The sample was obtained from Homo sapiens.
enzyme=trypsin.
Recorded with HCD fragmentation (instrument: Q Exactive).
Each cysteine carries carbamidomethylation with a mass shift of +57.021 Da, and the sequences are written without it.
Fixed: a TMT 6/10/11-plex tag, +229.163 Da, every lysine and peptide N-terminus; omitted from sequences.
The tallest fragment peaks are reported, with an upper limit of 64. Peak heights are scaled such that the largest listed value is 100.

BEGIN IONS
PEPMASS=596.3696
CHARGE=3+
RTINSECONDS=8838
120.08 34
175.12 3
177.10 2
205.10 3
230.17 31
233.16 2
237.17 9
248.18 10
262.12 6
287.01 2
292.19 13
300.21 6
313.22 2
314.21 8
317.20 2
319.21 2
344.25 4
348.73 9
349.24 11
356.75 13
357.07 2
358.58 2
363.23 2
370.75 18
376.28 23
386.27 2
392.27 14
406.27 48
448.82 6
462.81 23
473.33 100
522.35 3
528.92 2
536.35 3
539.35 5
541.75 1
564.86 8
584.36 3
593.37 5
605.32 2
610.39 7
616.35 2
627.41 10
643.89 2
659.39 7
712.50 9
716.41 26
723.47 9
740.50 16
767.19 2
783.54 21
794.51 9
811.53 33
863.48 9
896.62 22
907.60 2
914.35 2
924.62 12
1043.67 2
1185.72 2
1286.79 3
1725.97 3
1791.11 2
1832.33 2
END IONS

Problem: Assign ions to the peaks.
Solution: 376.28 y1 +K, 473.33 y2 +P, 237.17 y2^2+, 659.39 y4 +GE, 716.41 y5 +G, 863.48 y6 +F, 386.27 b1 +R, 627.41 b4 +GLA, 314.21 b4^2+, 740.50 b5 +L, 370.75 b5^2+, 811.53 b6 +A, 406.27 b6^2+, 924.62 b7 +L, 462.81 b7^2+, 536.35 b8^2+ +F, 564.86 b9^2+ +G, 1185.72 b10 +G, 593.37 b10^2+, 584.36 y3-H2O, 539.35 b3-NH3, 610.39 b4-NH3, 723.47 b5-NH3, 794.51 b6-NH3, 907.60 b7-NH3, 712.50 a5, 783.54 a6, 896.62 a7, 177.10 int(FG-CO), 205.10 int(FG), 262.12 int(FGG), 120.08 immonium F, 230.17 whole tag

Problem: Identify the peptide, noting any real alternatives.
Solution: RGLALALFGGEPK (99%)

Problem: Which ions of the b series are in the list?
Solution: b1, b4, b5, b6, b7, b8, b9 and b10.